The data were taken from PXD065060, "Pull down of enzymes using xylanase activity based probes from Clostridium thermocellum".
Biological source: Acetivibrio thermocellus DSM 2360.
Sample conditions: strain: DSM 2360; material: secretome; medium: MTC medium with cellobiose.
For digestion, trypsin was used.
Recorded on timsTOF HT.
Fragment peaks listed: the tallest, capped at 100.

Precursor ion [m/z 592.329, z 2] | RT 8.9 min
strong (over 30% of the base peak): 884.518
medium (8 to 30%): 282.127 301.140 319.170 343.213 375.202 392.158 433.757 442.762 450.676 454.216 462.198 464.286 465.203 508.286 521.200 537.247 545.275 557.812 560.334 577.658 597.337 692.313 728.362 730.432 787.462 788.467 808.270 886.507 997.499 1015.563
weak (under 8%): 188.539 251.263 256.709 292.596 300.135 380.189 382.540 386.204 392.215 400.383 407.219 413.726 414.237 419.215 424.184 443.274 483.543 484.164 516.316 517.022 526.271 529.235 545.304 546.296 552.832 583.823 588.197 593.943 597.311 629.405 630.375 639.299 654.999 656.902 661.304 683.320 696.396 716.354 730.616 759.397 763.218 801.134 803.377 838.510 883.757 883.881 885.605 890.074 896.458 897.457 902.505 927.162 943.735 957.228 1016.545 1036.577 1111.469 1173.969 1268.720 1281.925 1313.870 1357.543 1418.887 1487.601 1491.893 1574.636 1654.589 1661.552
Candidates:
- APMPGTILDIR	0.99
Cleavages seen: 7 of 10
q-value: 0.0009
From protein: Biotin/lipoyl attachment domain-containing protein (Cthe_0700, A3DDA6)
Organism: Acetivibrio thermocellus
Measured neutral mass: 1182.643 Da
Residues the ladder does not order: A1-P2, L8-D9, I10-R11
Explained peaks:
516.316: y4
629.405: y5
730.432: y6
787.462: y7
884.518: y8
442.762: y8 2+
1015.563: y9
508.286: y9 2+
300.135: b3
454.216: b5
896.458: b9
386.204: y3-NH3
433.757: y8-H2O 2+
282.127: b3-H2O
537.247: b6-H2O
583.823: precursor-NH3 2+
597.311: PMPGTI internal
788.467: y7 isotope